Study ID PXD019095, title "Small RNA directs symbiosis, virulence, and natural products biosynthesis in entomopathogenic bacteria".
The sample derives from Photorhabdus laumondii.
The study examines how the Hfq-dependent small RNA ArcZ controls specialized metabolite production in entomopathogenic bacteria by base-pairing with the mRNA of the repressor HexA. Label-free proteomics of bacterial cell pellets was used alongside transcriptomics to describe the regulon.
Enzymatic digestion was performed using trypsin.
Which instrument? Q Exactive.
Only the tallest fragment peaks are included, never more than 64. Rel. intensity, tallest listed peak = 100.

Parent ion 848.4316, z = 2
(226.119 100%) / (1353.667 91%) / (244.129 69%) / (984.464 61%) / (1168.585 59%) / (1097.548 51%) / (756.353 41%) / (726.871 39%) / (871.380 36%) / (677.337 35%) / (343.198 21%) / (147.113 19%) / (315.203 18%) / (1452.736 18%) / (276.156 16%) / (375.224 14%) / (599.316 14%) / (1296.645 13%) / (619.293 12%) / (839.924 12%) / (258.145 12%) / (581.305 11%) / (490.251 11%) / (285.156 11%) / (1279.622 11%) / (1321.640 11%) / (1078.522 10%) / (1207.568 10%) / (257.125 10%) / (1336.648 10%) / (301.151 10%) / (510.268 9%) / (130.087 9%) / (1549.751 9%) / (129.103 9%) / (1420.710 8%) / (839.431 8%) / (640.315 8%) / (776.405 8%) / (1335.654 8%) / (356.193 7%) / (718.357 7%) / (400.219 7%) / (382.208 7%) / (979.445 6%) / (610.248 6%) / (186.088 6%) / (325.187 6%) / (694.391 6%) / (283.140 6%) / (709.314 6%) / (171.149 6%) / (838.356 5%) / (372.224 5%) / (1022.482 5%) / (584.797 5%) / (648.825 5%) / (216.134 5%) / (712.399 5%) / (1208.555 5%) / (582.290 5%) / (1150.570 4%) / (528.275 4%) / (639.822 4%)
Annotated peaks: y1+ +K at 147.113; y2+ +E at 276.156; y3+ +V at 375.224; y4+ +D at 490.251; y5+ +E at 619.293; y6+ +H at 756.353; y7+ +D at 871.380; y8+ +L at 984.464; y9+ +I at 1097.548; y10+ +A at 1168.585; y10++ at 584.797; y11+ +Q at 1296.645; y11++ at 648.825; y12+ +G at 1353.667; y12++ at 677.337; y13+ +V at 1452.736; y13++ at 726.871; y14++ +V at 776.405; b3+ +GSV at 244.129; b4+ +V at 343.198; b5+ +G at 400.219; b6+ +Q at 528.275; b7+ +A at 599.316; b8+ +I at 712.399; b13+ at 1321.640; b14+ +V at 1420.710; b15+ +E at 1549.751; y1-H2O+ at 129.103; y1-NH3+ at 130.087; y2-H2O+ at 258.145; y10-H2O+ at 1150.570; y11-NH3+ at 1279.622; y11-H2O++ at 639.822; y11-NH3++ at 640.315; y12-H2O+ at 1335.654; y12-NH3+ at 1336.648; y13-NH3++ at 718.357; b3-H2O+ at 226.119; b4-H2O+ at 325.187; b5-H2O+ at 382.208; b6-H2O+ at 510.268; b7-H2O+ at 581.305; b7-NH3+ at 582.290; b8-H2O+ at 694.391; a3+ at 216.134; a4+ at 315.203; a5+ at 372.224; parent-H2O++ at 839.431; parent-NH3++ at 839.924; internal-GQ at 186.088; internal-GQA at 257.125; internal-VGQ at 285.156; internal-VGQA at 356.193
Candidates, best first:
  GSVVGQAILDHEDVEK 99%
Modifications: none | Precursor mass error: +0.7 ppm | Matched intensity: 93% | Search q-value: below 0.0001 | Source protein: Aldehyde dehydrogenase family protein (GPY51_05675, A0A6L9JKY3) | Protein positions: 218-233 | Organism: Photorhabdus laumondii | Measured neutral mass: 1694.849 Da | Stretches of unproven order: G1-S2